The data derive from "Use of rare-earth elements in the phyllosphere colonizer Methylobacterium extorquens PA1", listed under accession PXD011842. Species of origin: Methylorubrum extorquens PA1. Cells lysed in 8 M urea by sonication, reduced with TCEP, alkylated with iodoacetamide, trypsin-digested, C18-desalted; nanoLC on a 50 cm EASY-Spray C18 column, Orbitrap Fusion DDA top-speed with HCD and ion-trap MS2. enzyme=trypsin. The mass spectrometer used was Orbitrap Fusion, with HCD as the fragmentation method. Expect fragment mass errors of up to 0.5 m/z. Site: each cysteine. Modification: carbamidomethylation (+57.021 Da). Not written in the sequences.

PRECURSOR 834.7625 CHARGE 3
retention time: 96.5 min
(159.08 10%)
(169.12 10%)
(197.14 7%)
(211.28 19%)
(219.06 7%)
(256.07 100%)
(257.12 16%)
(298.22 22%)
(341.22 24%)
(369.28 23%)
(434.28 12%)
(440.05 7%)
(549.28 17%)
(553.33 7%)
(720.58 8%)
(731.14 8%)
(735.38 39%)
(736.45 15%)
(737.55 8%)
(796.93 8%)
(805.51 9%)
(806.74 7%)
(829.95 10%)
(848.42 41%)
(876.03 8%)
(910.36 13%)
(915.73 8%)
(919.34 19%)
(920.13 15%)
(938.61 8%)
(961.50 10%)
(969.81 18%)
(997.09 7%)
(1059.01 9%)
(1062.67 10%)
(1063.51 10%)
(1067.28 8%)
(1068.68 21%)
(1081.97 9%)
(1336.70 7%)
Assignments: 434.28 (y(4)) | 549.28 (y(5) +D) | 735.38 (y(6) +W) | 848.42 (y(7) +I) | 961.50 (y(8) +L) | 1062.67 (y(9) +T) | 1336.70 (y(11) +NC) | 796.93 (y(13)++ +QQ) | 919.34 (y(15)++ +PF) | 969.81 (y(16)++ +T) | 256.07 (b(3) +AAI) | 369.28 (b(4) +I) | 1059.01 (y(18)-NH3++ or y(18)-H2O++) | 159.08 (imm(W)) | 736.45 (y(6) 13C)
Hits: {"AAIIPVTPFQQNCTLIWDDATK": "99%"}
Modifications: only the fixed ones; Molecular formula: C113H176N28O34S; Precursor mass error: +1.3 ppm; Share of listed intensity explained: 55%; Backbone bonds with an ion: 12 of 21; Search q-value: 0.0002; From protein: Uncharacterized protein (BK022_23085, A0A1S1P4N7); Residues whose order the peaks leave open: A1-I3, P5-V6, P8-F9, N12-C13, D19-K22